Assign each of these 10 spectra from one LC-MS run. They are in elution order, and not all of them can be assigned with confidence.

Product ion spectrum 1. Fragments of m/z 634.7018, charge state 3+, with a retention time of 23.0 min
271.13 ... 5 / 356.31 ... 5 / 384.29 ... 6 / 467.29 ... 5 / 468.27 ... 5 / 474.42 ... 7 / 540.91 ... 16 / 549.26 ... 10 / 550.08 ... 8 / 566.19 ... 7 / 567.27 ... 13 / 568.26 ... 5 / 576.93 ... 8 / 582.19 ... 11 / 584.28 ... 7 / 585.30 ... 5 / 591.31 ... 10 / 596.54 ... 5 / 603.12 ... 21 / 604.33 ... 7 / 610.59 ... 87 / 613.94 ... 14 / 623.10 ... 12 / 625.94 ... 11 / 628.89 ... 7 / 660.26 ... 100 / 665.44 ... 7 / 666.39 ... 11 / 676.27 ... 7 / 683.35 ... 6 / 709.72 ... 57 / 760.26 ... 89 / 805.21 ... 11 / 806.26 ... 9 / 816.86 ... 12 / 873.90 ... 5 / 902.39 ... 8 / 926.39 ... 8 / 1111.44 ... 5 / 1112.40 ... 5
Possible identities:
  VGNLTVVGK(+229.16)ESDSVLR, confident, 99%
Chemical formula: C79[13C]4H145N22[15N]O27
Measured neutral mass: 1901.084 Da
Annotated peaks:
384.29: b(4)
474.42: y(4)
549.26: b(9)^2
566.19: b(6)-18
567.27: b(6)-17
568.26: b(6)-17 isotope
582.19: y(8)^2
584.28: b(6)
610.59: y(9)^2
613.94: b(10)^2
628.89: precursor-18^3
660.26: y(10)^2
665.44: b(7)-18
666.39: b(7)-17
676.27: y(6)
683.35: b(7)
709.72: y(11)^2
760.26: y(12)^2
805.21: y(7)
816.86: y(13)^2

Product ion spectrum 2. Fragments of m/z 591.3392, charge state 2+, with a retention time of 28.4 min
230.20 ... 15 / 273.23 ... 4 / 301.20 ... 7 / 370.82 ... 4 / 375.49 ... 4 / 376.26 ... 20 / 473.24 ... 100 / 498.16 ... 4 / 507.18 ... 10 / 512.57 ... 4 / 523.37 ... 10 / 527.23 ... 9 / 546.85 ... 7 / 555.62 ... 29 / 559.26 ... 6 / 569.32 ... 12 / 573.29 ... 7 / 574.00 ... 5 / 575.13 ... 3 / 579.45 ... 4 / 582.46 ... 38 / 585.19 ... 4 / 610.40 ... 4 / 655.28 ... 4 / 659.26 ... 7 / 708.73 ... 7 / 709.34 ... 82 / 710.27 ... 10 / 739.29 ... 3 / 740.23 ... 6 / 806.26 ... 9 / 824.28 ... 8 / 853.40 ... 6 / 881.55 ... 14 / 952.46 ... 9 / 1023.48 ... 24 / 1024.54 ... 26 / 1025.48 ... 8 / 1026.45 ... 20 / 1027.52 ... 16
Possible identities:
  (+229.16)-AGDHIRQR, probable, 95%
Chemical formula: C46[13C]4H85N18[15N]O14
Measured neutral mass: 1180.664 Da
Annotated peaks:
273.23: a(1)
301.20: b(1)
473.24: b(3)
582.46: precursor-18^2
610.40: b(4)
709.34: y(5)
710.27: y(5) isotope
824.28: y(6)
881.55: y(7)

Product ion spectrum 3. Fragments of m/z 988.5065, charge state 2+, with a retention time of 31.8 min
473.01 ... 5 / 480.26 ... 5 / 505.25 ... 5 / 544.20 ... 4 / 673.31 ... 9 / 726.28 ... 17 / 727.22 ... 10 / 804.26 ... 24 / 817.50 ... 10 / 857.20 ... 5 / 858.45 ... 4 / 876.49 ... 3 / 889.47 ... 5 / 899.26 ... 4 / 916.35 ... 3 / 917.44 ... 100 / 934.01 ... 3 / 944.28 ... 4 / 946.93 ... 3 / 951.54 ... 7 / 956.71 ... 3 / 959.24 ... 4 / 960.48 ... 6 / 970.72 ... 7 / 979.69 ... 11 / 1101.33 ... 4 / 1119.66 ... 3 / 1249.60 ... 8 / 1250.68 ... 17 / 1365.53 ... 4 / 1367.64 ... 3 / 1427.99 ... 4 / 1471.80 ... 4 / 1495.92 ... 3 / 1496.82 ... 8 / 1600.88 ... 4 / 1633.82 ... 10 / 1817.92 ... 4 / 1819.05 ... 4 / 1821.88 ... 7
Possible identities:
  (+229.16)-LHMDMENLQ(+0.98)EEK(+229.16), unlikely, 35%
  (+229.16)-LHMDMEN(+0.98)LQEEK(+229.16), unlikely, 25%
Measured neutral mass: 1974.998 Da
Annotated peaks for the leading candidate:
480.26: b(2)
505.25: y(2)
726.28: b(4)
727.22: b(4) isotope
817.50: y(11)^2
876.49: y(5)
979.69: precursor-18^2
1119.66: y(7)
1250.68: y(8)
1365.53: y(9)
1471.80: b(10)
1496.82: y(10)
1600.88: b(11)
1633.82: y(11)

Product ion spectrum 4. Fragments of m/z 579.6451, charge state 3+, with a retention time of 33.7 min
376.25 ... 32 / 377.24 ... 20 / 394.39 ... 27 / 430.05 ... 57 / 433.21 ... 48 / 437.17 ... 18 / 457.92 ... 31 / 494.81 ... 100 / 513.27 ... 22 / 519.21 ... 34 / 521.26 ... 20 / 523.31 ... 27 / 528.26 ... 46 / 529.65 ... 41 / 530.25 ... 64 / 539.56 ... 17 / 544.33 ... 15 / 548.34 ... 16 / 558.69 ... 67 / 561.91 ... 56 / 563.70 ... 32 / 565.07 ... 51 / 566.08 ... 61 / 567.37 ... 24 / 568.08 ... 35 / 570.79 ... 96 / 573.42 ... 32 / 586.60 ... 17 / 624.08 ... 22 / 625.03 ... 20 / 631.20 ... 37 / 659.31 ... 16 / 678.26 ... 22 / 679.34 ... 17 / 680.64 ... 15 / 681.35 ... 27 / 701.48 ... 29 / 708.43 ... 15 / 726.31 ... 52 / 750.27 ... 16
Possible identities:
  (+229.16)-ISTQQAEALQDFR isolated at M+1, possible, 45%
  (+229.16)-DHGPNSLQPEGK(+229.16), unlikely, 5%
More than one peptide fits the precursor and some of the fragments.
Measured neutral mass: 1735.913 Da (M+1 peak)
Annotated peaks for the leading candidate:
430.05: b(2) or b(6)^2
437.17: y(3)
529.65: b(8)^2
539.56: y(9)^2
565.07: y(4)
573.42: precursor-18^3
659.31: b(4)
678.26: y(5)

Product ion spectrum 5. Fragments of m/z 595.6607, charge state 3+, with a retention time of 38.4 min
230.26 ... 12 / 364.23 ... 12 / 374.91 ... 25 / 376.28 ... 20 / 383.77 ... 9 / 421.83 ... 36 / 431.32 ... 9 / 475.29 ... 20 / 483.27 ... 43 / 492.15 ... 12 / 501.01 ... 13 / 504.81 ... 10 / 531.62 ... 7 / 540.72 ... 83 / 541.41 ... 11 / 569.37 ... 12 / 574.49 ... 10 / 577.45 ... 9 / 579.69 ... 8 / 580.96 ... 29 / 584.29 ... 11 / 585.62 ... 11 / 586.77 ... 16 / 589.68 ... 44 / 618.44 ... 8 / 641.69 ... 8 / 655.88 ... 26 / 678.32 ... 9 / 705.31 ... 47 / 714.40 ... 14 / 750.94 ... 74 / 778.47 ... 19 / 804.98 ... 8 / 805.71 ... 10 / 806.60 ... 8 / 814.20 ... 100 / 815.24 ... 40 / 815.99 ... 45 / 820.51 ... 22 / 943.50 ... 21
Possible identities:
  (+229.16)-SLTSPLDDTEVK(+229.16), carrying a sodium ion in place of a proton (+21.982 Da) at an undetermined site, probable, 90%
Measured neutral mass: 1783.960 Da
Annotated peaks:
376.28: y(1)
475.29: y(2)
483.27: b(7)^2
531.62: b(8)-18^2
540.72: b(8)^2
584.29: y(8)^2
589.68: precursor-18^3
618.44: b(4)
655.88: b(10)^2
678.32: y(10)^2
705.31: y(4) or b(11)^2
820.51: y(5)

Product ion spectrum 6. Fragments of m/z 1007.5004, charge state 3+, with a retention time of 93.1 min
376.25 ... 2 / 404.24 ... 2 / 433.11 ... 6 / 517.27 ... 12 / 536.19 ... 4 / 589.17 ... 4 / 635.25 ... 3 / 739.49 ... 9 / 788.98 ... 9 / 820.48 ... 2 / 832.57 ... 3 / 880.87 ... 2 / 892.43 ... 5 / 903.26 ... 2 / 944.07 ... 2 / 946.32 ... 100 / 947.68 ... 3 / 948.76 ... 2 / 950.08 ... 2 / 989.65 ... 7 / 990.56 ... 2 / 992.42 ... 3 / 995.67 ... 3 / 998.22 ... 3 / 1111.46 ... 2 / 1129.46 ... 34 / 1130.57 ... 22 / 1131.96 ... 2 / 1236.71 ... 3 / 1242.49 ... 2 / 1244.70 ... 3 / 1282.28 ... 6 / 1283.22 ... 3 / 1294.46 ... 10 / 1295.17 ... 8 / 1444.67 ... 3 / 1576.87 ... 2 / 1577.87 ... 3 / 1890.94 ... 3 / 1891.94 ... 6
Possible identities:
  (+229.16)-SSIPGC(+57.02)GVTFEIVSNIPEDAQGVEER isolated at M+1, probable, 85%
  (+229.16)-SSIPGC(+57.02)GVTFEIVSN(+0.98)IPEDAQGVEER, unlikely, 5%
Chemical formula: C126[13C]4H208N33[15N]O46S
Measured neutral mass: 3019.479 Da (M+1 peak)
Annotated peaks for the leading candidate:
376.25: a(2)
404.24: b(2)
433.11: y(3)
517.27: b(3)
589.17: y(5)
739.49: b(12)^2
788.98: b(13)^2
832.57: b(14)^2
903.26: y(8)
946.32: b(16)^2
1111.46: y(10)-18
1129.46: y(10)
1130.57: y(10) isotope
1242.49: y(11)
1244.70: b(22)^2
1294.46: b(23)^2
1576.87: b(13)
1577.87: b(13) isotope
1890.94: b(16)

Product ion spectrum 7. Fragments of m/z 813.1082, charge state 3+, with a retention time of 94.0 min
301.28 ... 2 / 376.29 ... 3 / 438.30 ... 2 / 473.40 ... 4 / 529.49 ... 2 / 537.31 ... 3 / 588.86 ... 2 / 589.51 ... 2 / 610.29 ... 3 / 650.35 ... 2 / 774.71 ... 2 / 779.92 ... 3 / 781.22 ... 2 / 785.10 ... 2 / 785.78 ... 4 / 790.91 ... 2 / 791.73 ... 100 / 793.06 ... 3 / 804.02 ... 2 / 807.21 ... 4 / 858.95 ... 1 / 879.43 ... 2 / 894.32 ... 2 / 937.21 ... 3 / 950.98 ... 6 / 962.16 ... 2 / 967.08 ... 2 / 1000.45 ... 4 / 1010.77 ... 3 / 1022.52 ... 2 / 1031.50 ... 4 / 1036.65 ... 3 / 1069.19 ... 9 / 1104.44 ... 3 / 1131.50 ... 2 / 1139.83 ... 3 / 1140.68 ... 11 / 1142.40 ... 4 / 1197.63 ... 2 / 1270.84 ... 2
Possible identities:
  (+229.16)-AHVLAASVEQATENFLEK(+229.16) and a sodium ion in place of a proton (+21.982 Da), position not fixed by the fragments, probable, 90%
Measured neutral mass: 2436.303 Da
Annotated peaks:
301.28: b(1)
376.29: y(1)
537.31: b(3)
807.21: precursor-18^3
950.98: y(15)^2
1000.45: y(16)^2
1022.52: b(17)-18^2
1031.50: b(17)^2
1069.19: y(17)^2

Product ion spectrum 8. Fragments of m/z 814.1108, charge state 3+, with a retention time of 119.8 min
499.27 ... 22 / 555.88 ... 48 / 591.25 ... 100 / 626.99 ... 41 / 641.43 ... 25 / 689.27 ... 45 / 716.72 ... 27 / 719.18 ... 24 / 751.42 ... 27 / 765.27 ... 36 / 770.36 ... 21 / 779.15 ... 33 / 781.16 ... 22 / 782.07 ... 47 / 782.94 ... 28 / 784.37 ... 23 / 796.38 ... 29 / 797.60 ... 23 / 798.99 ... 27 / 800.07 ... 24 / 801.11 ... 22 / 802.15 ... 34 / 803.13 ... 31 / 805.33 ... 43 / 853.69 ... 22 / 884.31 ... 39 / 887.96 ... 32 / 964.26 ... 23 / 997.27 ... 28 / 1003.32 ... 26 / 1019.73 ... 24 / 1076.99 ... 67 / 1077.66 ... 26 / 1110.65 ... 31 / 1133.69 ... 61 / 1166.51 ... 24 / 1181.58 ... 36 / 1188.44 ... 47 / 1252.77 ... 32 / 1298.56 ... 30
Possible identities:
  (+229.16)-NLALAGDILAAGQDAQC(+57.02)QLLR, probable, 90%
Chemical formula: C101[13C]4H179N30[15N]O33S
Measured neutral mass: 2439.311 Da
Annotated peaks:
499.27: b(8)^2
591.25: b(10)^2
626.99: b(11)^2
641.43: b(4)
689.27: y(5)
719.18: b(13)^2
751.42: b(6)-18
779.15: y(14)^2
884.31: b(7)
997.27: b(8)
1003.32: y(8)
1076.99: b(19)^2
1110.65: b(9)
1133.69: b(20)^2
1181.58: b(10)
1188.44: y(10)
1252.77: b(11)

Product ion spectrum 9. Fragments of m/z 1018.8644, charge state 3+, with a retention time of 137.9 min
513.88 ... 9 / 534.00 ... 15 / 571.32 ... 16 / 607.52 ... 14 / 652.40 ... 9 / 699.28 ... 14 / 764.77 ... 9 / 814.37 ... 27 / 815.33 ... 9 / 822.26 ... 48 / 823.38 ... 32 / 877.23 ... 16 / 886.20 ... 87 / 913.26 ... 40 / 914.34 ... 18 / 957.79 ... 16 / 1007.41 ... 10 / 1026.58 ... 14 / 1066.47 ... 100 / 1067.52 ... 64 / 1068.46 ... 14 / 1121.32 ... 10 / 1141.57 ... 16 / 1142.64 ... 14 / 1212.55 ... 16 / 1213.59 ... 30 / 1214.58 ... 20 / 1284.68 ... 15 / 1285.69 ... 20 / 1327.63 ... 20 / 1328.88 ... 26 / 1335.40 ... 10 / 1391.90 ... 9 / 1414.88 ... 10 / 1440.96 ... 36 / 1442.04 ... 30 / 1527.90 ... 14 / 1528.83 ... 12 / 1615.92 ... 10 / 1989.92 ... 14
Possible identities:
  (+229.16)-DILQDVLDADLSNEAFPFS(-18.01)THQLVR, possible, 60%
  (+229.16)-DILQDVLDADLSNEAFPFST(-18.01)HQLVR, unlikely, 25%
Localization is not certain.
Measured neutral mass: 3053.571 Da
Annotated peaks for the leading candidate:
513.88: b(7)^2
534.00: y(9)^2
571.32: b(3)
607.52: y(10)^2
652.40: y(5)
699.28: b(4)
764.77: y(13)^2 or b(12)^2
814.37: b(5)
815.33: b(5) isotope
822.26: y(7)
823.38: y(7) isotope
886.20: b(14)^2
913.26: b(6) or y(16)-18^2
957.79: y(17)^2
1026.58: b(7)
1066.47: y(9)
1067.52: y(9) isotope
1121.32: y(20)^2
1141.57: b(8)
1142.64: b(8) isotope
1212.55: b(9)
1213.59: y(10)
1214.58: y(10) isotope
1284.68: y(11)
1327.63: b(10)
1440.96: b(24)^2
1527.90: b(12) or y(13)

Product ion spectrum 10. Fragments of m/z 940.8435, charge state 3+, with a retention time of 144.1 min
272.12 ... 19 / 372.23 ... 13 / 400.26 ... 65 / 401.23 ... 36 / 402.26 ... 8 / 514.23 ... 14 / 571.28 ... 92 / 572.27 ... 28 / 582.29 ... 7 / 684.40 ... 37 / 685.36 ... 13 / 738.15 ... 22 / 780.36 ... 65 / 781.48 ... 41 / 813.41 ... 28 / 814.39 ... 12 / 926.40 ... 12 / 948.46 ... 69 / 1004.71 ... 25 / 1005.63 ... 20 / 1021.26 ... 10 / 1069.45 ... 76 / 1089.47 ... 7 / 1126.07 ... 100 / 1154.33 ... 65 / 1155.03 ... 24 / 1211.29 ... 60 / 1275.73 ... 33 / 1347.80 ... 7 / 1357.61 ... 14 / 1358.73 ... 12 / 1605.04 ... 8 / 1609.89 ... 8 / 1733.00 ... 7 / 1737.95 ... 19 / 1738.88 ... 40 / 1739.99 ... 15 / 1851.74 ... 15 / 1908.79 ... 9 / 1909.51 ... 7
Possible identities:
  (+229.16)-GLPPWPQLN(+0.98)QLEQYLEIGLEPR, possible, 50%
  (+229.16)-GLPPWPQLNQ(+0.98)LEQYLEIGLEPR, unlikely, 25%
  (+229.16)-GLPPWPQLNQLEQ(+0.98)YLEIGLEPR, unlikely, 15%
Localization is not certain.
Measured neutral mass: 2819.509 Da
Annotated peaks for the leading candidate:
272.12: y(2)
372.23: a(2)
400.26: b(2)
401.23: y(3)
402.26: y(3) isotope
514.23: y(4)
571.28: y(5)
572.27: y(5) isotope
684.40: y(6)
685.36: y(6) isotope
738.15: b(11)^2
780.36: b(5)
781.48: b(5) isotope
813.41: y(7)
814.39: y(7) isotope
926.40: y(8)
948.46: b(14)^2
1004.71: b(15)^2
1021.26: y(17)^2
1069.45: b(16)^2
1089.47: y(9)
1126.07: b(17)^2
1154.33: b(18)^2
1211.29: y(20)^2

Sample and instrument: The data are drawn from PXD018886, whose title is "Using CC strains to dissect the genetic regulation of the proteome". The sample material stems from Mus musculus. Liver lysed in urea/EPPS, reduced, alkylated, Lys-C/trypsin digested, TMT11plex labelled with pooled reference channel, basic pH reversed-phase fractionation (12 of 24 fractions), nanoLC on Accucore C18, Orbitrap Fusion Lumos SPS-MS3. Recorded for this sample: material: liver; strain: Collaborative Cross inbred strains (mixed); mixed: 10 Collaborative Cross mice of both sexes plus pooled reference channel. The digesting enzyme was trypsin. Instrument: Orbitrap Fusion Lumos, CID. Expect fragment mass errors of up to 0.5 m/z.